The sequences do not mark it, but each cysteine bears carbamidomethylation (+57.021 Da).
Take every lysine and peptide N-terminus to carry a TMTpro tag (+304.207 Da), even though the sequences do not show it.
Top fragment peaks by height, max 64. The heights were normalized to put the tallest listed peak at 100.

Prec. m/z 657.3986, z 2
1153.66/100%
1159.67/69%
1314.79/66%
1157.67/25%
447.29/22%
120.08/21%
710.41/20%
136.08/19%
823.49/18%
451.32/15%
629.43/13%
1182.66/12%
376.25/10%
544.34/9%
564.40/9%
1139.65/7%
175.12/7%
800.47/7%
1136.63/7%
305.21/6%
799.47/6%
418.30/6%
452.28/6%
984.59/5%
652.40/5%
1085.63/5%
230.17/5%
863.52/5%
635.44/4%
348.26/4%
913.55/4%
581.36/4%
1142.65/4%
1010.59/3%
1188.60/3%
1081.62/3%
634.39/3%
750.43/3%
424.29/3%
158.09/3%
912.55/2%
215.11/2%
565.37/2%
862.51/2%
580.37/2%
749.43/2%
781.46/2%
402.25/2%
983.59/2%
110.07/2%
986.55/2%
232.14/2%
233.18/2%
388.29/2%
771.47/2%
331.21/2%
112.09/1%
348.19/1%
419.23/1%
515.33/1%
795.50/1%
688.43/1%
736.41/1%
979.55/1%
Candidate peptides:
1. FLSFLAVGR | 0.90
Mods: only the fixed ones
Monoisotopic mass: 1312.7828 Da
Mass error: -0.1 ppm
Backbone bonds with an ion: 8 of 8
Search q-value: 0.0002
From protein: Amyloid beta precursor protein binding family B member 1 (Apbb1, P46933)
Position in protein: 609-617
Species: Rattus norvegicus
Peak assignments:
175.12,y1
232.14,y2
331.21,y3
402.25,y4
515.33,y5
749.43,y7
862.51,y8
452.28,b1
565.37,b2
652.40,b3
799.47,b4
912.55,b5
983.59,b6
158.09,y1-NH3
215.11,y2-NH3
634.39,b3-H2O
781.46,b4-H2O
424.29,a1
771.47,a4
112.09,immonium R-NH3
120.08,immonium F
305.21,cleaved tag
Probable second peptide in the scan: IYEIYSDFALK [z=3] - y1 451.32, y2 564.40, b2 581.36, y3 635.44, b3 710.41, b4 823.49, b5 986.55

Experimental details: Biological source: Rattus norvegicus. Experimental condition: material: hippocampus; time: young adult (8 weeks old at start); tmt mix: ethanol gavage and water gavage rats; fraction: 10. Enzyme: trypsin. The spectra were recorded on Q Exactive HF.